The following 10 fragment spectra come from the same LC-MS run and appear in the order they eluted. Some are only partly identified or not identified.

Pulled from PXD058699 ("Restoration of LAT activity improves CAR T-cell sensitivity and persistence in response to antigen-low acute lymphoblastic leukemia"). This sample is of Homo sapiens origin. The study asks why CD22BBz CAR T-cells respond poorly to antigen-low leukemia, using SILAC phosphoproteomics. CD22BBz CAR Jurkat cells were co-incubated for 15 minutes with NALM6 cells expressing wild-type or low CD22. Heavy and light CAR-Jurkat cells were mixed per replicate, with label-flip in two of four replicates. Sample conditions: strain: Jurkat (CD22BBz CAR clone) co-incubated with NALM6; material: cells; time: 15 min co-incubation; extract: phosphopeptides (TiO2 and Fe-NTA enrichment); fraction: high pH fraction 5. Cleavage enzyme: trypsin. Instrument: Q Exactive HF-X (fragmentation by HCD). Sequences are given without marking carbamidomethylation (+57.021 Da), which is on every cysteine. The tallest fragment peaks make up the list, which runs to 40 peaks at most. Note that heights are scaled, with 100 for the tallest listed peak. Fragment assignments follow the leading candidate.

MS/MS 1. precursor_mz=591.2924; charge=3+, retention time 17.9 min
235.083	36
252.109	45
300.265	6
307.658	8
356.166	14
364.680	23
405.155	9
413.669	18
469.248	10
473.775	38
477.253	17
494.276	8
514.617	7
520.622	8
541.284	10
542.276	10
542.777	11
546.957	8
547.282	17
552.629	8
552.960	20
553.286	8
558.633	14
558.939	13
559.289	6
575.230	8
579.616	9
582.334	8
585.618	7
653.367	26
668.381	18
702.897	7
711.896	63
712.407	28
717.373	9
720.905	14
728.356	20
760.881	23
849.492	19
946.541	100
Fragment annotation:
- 469.25: y4
- 582.33: y5
- 653.37: y6
- 849.49: y8
- 946.54: y9
- 473.78: y9(2+)
- 717.37: y13(2+)
- 760.88: y14(2+)
- 252.11: b2
- 413.67: b7(2+)
- 668.38: y13-H3PO4(2+)
- 711.90: y14-H3PO4(2+)
- 235.08: b2-NH3
- 728.36: b7-H3PO4
- 364.68: b7-H3PO4(2+)
- 405.16: b7-NH3(2+)
- 558.63: prec-H3PO4(3+)
- 585.62: prec-NH3(3+)
Shortlist:
#1 NHSGS(ph)R(+6)TPPVALNSSR(+6)	50%
#2 NHSGSR(+6)T(ph)PPVALNSSR(+6)	40%
The site of the modification is ambiguous.

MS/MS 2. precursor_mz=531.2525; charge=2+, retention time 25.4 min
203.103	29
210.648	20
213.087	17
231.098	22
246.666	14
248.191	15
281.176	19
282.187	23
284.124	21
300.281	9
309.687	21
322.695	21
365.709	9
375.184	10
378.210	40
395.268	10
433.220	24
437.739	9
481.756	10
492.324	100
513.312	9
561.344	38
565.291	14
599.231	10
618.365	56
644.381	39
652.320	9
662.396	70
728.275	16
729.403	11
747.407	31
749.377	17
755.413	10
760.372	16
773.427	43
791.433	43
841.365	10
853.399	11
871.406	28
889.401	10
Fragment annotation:
- 282.19: y2
- 395.27: y3
- 492.32: y4
- 246.67: y4(2+)
- 760.37: y6
- 561.34: y5-H3PO4
- 281.18: y5-H3PO4(2+)
- 662.40: y6-H3PO4
- 791.43: y7-H3PO4
- 871.41: y7-H2O
- 284.12: b3-H2O
- 203.10: internal TE-CO
- 213.09: internal TE-H2O
- 231.10: internal TE
Shortlist:
#1 ATETS(ph)PLTR(+6)	99%
Modified residues: phosphorylation on S5 and a heavy SILAC label on R9; Error: +0.7 ppm; Intensity explained: 48%

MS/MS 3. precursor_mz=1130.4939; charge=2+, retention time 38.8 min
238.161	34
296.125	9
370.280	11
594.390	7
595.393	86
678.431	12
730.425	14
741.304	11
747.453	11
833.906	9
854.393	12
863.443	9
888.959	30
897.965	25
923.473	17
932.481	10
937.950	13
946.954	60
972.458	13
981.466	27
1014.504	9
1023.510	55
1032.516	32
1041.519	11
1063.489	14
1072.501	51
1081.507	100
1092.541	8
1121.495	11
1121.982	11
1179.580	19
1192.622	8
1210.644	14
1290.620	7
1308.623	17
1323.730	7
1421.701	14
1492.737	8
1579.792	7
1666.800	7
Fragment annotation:
- 238.16: y2
- 370.28: y3
- 595.39: y5
- 863.44: y7
- 1092.54: y9
- 1179.58: y10
- 1308.62: y11
- 1421.70: y12
- 1492.74: y13
- 1579.79: y14
- 1666.80: y15
- 833.91: y15(2+)
- 946.95: y17(2+)
- 678.43: y6-H3PO4
- 1210.64: y11-H3PO4
- 1290.62: y11-H2O
- 1323.73: y12-H3PO4
- 897.97: y17-H3PO4(2+)
- 937.95: y17-H2O(2+)
- 981.47: y18-H3PO4(2+)
- 741.30: b8-H3PO4
- 854.39: b9-H3PO4
- 1081.51: prec-H3PO4(2+)
- 1121.50: prec-H2O(2+)
- 1121.98: prec-NH3(2+)
Shortlist:
#1 AES(ph)PESSAIESTQST(ph)PQK(+4)GR(+6)	95%
#2 AES(ph)PESSAIESTQS(ph)TPQK(+4)GR(+6)	5%
The site of the modification is ambiguous.
Modified residues: phosphorylation on S3, phosphorylation on T15, a SILAC label on K18 and a heavy SILAC label on R20; Error: +1.3 ppm; Intensity explained: 65%

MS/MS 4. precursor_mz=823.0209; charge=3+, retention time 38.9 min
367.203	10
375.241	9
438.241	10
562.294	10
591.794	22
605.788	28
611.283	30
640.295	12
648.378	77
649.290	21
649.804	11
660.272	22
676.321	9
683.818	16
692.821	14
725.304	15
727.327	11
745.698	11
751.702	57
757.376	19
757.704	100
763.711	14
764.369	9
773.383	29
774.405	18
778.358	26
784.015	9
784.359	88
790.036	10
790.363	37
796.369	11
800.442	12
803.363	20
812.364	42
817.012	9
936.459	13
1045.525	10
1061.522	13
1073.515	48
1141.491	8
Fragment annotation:
- 367.20: y3
- 438.24: y4
- 648.38: y6
- 936.46: b7
- 1073.52: b8
- 605.79: b9(2+)
- 812.36: y7-NH3
- 640.30: b10-H3PO4(2+)
- 683.82: b11-H3PO4(2+)
- 727.33: b12-H3PO4(2+)
- 1045.53: a8
- 790.36: prec-H3PO4(3+)
- 817.01: prec-H2O(3+)
Shortlist:
#1 IR(+6)EEELCHHS(ph)SSST(ph)PLAADR(+6)	55%
#2 IR(+6)EEELCHHSS(ph)SST(ph)PLAADR(+6)	10%
#3 IR(+6)EEELCHHS(ph)SSS(ph)TPLAADR(+6)	10%
#4 IR(+6)EEELCHHSSS(ph)ST(ph)PLAADR(+6)	5%
The site of the modification is ambiguous.

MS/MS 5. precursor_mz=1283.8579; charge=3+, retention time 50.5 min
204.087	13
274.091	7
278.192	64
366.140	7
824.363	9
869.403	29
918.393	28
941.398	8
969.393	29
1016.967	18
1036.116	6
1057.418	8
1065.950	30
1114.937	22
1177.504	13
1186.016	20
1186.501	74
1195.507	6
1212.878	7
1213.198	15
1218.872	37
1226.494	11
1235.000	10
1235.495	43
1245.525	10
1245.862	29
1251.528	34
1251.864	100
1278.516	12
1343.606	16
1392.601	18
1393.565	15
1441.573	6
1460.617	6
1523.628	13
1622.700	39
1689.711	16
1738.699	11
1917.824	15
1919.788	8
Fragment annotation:
- 278.19: y2
- 824.36: y6
- 969.39: b9
- 1523.63: b14
- 1622.70: b15
- 1057.42: y18-NH3(2+)
- 1917.82: b18-H3PO4
- 1235.00: b23-NH3(2+)
- 941.40: a9
Shortlist:
#1 SSEEVDGQHPAQEEVPES(ph)PQTSGPEAENR(+6)CGS(ph)PR(+6)	35%
#2 SSEEVDGQHPAQEEVPESPQTS(ph)GPEAENR(+6)CGS(ph)PR(+6)	15%
#3 SSEEVDGQHPAQEEVPESPQT(ph)SGPEAENR(+6)CGS(ph)PR(+6)	10%
The site of the modification is ambiguous.

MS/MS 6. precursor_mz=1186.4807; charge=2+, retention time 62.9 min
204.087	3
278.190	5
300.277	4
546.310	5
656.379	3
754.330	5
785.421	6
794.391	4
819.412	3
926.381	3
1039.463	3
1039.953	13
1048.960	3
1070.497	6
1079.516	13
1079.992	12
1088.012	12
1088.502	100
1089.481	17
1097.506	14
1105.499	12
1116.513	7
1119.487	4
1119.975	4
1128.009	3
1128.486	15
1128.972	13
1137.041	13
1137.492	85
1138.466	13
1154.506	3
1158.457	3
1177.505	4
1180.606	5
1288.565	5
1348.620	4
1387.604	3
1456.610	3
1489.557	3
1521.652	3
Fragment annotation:
- 656.38: y5
- 785.42: y6
- 1116.51: y9
- 1288.57: y11
- 546.31: b5-H3PO4
- 819.41: b8-H3PO4
- 1158.46: b11-H3PO4
- 1489.56: b14-H3PO4
- 1137.49: prec-H3PO4(2+)
Shortlist:
#1 S(ph)R(+6)INSSGES(ph)GDESDEFLQSR(+6)	45%
#2 SR(+6)INS(ph)SGES(ph)GDESDEFLQSR(+6)	30%
#3 SR(+6)INSS(ph)GES(ph)GDESDEFLQSR(+6)	5%
The site of the modification is ambiguous.

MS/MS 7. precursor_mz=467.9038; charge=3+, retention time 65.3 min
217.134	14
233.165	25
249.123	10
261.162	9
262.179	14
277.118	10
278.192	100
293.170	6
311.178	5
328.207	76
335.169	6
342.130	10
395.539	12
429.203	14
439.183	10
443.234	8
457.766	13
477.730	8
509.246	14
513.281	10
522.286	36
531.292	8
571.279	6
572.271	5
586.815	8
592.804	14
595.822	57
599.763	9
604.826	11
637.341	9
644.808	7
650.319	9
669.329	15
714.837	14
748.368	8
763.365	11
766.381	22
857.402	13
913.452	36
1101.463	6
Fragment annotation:
- 278.19: y2
- 571.28: y8(2+)
- 644.81: y9(2+)
- 261.16: b2
- 262.18: y4-H3PO4(2+)
- 457.77: y7-H3PO4(2+)
- 522.29: y8-H3PO4(2+)
- 595.82: y9-H3PO4(2+)
- 763.37: b6-H2O
- 233.17: a2
- 249.12: internal FE-CO
- 277.12: internal FE
Shortlist:
#1 IFEYLDR(+6)T(ph)PR(+6)	99%
Modified residues: a heavy SILAC label on R7, phosphorylation on T8 and a heavy SILAC label on R10; Error: +0.2 ppm; Intensity explained: 44%; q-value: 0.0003

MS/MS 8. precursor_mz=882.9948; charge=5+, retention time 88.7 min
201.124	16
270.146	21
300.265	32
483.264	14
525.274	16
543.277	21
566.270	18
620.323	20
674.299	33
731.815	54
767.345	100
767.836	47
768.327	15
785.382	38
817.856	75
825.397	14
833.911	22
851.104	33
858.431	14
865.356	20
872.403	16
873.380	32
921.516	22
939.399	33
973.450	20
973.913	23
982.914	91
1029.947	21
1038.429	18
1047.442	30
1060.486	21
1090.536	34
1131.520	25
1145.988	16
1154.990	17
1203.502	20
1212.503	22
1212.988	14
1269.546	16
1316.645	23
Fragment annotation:
- 483.26: y4
- 620.32: y5
- 973.45: y8
- 1060.49: y9
- 1131.52: y10
- 566.27: y10(2+)
- 674.30: y12(2+)
- 731.82: y13(2+)
- 767.35: y14(2+)
- 817.86: y15(2+)
- 939.40: y17(2+)
- 982.91: y18(2+)
- 1047.44: y19(2+)
- 1154.99: y21(2+)
- 1212.50: y22(2+)
- 921.52: b9
- 873.38: y16-NH3(2+)
- 973.91: y18-H2O(2+)
- 1038.43: y19-H2O(2+)
- 1145.99: y21-H2O(2+)
- 1203.50: y22-H2O(2+)
- 270.15: b3-H2O
- 543.28: b6-H2O
- 1316.65: b13-H3PO4
- 872.40: b16-H2O(2+)
- 201.12: internal SI
Shortlist:
#1 SSISSVLK(+4)DPDS(ph)NPYSLLDNTESDQTADTDASESHHSTNR(+6)	40%
#2 SSISSVLK(+4)DPDSNPYS(ph)LLDNTESDQTADTDASESHHSTNR(+6)	20%
#3 SS(ph)ISSVLK(+4)DPDSNPYSLLDNTESDQTADTDASESHHSTNR(+6)	10%
#4 SSISS(ph)VLK(+4)DPDSNPYSLLDNTESDQTADTDASESHHSTNR(+6)	5%
The site of the modification is ambiguous.

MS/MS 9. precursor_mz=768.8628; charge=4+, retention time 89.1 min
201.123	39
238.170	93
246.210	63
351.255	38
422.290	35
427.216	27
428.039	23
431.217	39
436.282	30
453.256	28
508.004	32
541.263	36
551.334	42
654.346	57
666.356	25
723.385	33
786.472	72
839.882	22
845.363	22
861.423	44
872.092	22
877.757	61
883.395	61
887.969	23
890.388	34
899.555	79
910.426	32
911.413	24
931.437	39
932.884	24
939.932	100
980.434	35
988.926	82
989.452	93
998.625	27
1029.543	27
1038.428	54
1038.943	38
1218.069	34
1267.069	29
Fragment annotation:
- 238.17: y2
- 351.26: y3
- 422.29: y4
- 551.33: y5
- 666.36: y6
- 723.39: y7
- 890.39: y8
- 246.21: b2
- 786.47: b7
- 899.56: b8
- 998.63: b9
- 845.36: y15-H3PO4(2+)
- 988.93: y18-H3PO4(2+)
- 1267.07: y23-H3PO4(2+)
- 427.22: internal PVTE
- 541.26: internal PVTEN
- 654.35: internal PVTENL
Shortlist:
#1 IK(+4)PVTENLVLSSHTGFCQS(ph)S(ph)GDEALSK(+4)	55%
#2 IK(+4)PVTENLVLSS(ph)HTGFCQSS(ph)GDEALSK(+4)	10%
#3 IK(+4)PVTENLVLS(ph)SHTGFCQSS(ph)GDEALSK(+4)	10%
#4 IK(+4)PVTENLVLSSHT(ph)GFCQSS(ph)GDEALSK(+4)	10%
The site of the modification is ambiguous.

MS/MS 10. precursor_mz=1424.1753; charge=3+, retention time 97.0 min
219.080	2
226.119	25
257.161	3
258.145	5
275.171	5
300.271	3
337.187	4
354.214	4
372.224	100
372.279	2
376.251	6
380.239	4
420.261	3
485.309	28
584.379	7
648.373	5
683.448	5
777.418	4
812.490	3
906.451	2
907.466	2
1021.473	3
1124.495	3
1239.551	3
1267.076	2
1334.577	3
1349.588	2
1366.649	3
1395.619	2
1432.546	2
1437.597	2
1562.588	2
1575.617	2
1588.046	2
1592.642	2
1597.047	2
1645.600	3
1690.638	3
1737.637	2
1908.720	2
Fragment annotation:
- 275.17: y2
- 372.22: y3
- 485.31: y4
- 584.38: y5
- 683.45: y6
- 812.49: y7
- 1562.59: y13
- 219.08: b2
- 1239.55: b11
- 1908.72: b16
- 257.16: y2-H2O
- 258.15: y2-NH3
- 354.21: y3-H2O
- 1349.59: y12-H3PO4
- 1437.60: b13-H3PO4
- 226.12: internal PQ
- 420.26: internal PPPK
- 648.37: internal PPPKEV
Shortlist:
#1 M(ox)APPPKEVEEDS(ph)EDEEMS(ph)EDEEDDS(ph)S(ph)GEEVVIPQK	80%